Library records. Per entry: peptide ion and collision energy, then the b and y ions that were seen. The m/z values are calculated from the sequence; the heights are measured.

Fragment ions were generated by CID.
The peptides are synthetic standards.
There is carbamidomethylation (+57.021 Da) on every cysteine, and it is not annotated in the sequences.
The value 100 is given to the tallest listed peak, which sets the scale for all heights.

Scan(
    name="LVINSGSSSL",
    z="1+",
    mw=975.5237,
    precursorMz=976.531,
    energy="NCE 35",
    mass=[393.1980, 440.2867, 450.2195, 527.3188, 537.2515, 584.3402, 651.2944, 671.3723, 758.4043, 764.3785, 845.4363],
    h=[1, 6, 3, 11, 29, 11, 74, 12, 24, 100, 43],
    label=["y4", "b4", "y5", "b5", "y6", "b6", "y7", "b7", "b8", "y8", "b9"]
)

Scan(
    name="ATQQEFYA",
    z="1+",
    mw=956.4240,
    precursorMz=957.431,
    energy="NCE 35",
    mass=[429.2092, 558.2518, 657.2878, 705.3203, 785.3464, 868.3835],
    h=[3, 15, 5, 48, 5, 100],
    label=["b4", "b5", "y5", "b6", "y6", "b7"]
)

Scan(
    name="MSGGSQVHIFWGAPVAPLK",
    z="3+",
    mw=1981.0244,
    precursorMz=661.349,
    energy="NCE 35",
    mass=[219.0798, 312.7076, 357.2496, 428.2867, 449.2160, 469.7766, 522.7502, 527.3552, 543.3107, 548.2133, 599.8528, 615.7899, 624.4079, 644.3006, 647.2817, 679.8192, 695.4450, 717.9164, 752.4665, 777.8798, 781.9457, 784.3406, 813.3983, 825.4617, 853.9725, 861.9247, 882.4832, 897.4247, 918.4667, 925.9992, 938.5458, 1044.4932, 1085.6143, 1358.6310],
    h=[3, 7, 4, 3, 3, 3, 7, 2, 3, 3, 3, 10, 35, 11, 4, 20, 6, 5, 26, 3, 4, 3, 4, 8, 10, 2, 97, 3, 2, 100, 12, 5, 6, 2],
    label=["b2", "y6++", "y3", "y4", "b9++", "y9++", "b10++", "y5", "y10++", "b6", "y11++", "b11++", "y6", "b12++", "b7", "b13++", "y7", "y13++", "y8", "b15++", "y14++", "b8", "b16++", "y15++", "y16++", "b17++", "y17++", "b9", "b18++", "y18++", "y9", "b10", "y10", "b13"]
)